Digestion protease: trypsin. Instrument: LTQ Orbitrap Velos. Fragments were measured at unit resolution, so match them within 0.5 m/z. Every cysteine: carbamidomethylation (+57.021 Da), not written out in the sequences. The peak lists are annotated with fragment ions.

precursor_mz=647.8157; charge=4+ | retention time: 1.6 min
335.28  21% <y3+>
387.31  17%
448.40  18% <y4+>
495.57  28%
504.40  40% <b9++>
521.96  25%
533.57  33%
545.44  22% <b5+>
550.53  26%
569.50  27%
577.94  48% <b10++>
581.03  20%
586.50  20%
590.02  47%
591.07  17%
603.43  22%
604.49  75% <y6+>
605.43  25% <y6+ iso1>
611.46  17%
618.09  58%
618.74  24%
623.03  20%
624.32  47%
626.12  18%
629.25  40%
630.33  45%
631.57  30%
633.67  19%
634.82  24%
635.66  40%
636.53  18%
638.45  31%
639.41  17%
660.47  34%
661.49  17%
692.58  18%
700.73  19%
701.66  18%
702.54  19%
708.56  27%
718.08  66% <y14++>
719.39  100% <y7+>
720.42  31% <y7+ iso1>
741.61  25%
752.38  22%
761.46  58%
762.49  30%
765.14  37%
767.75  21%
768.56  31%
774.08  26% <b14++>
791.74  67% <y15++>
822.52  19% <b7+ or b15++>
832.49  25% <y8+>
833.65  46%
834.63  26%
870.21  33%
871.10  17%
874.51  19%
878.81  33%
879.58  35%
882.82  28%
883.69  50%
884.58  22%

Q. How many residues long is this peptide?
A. Peptide length = 24 residues.

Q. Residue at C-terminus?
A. Lysine, symbol K.

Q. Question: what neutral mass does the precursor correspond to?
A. 2587.234 Da, calculated as (m/z − 1.00728) × 4.

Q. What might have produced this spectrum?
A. DRGDTYNGQFFTSGPLIDGVLGMK (confidence 99%)

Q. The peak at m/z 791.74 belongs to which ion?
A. At m/z 791.74: y15++, corresponding to the last 15 residues (FFTSGPLIDGVLGMK), charge 2+.

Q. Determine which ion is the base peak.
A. At m/z 719.39: y7+, corresponding to the last 7 residues (DGVLGMK), charge 1+.